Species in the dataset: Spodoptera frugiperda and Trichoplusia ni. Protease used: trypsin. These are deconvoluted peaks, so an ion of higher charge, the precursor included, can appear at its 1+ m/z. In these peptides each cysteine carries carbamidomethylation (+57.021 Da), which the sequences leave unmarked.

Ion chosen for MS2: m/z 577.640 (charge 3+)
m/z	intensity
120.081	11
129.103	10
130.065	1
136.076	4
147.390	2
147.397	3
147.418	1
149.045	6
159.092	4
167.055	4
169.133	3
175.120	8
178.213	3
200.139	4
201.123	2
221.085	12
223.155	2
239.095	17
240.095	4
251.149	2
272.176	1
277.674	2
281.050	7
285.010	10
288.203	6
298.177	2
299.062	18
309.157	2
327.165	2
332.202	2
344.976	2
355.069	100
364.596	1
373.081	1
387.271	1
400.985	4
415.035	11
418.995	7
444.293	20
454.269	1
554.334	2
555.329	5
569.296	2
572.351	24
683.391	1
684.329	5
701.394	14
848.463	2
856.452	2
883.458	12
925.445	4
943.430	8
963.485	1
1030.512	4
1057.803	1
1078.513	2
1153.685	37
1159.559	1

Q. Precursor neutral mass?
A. By the relation M = (m/z − 1.00728) × 3, M is 1729.898 Da.

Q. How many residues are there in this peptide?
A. 16 residues long.

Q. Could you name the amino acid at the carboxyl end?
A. Residue: arginine (R).

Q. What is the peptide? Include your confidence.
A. AKPVTGVDDFEQGVIR, high

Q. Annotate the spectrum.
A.
F immonium: 120.081
y1: 175.120
b2: 200.139
y2: 288.203
internal-PVT: 298.177
y3: 387.271
y4: 444.293
internal-PVTGV: 454.269
b6: 554.334
y5-17: 555.329
internal-PVTGVD: 569.296
y5: 572.351
y6-18: 683.391
y6: 701.394
y7: 848.463
b9: 883.458
y8: 963.485
b10: 1030.512
y9: 1078.513
b11: 1159.559

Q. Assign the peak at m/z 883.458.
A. m/z 883.458 = b9; the first 9 residues (AKPVTGVDD), charge 1+.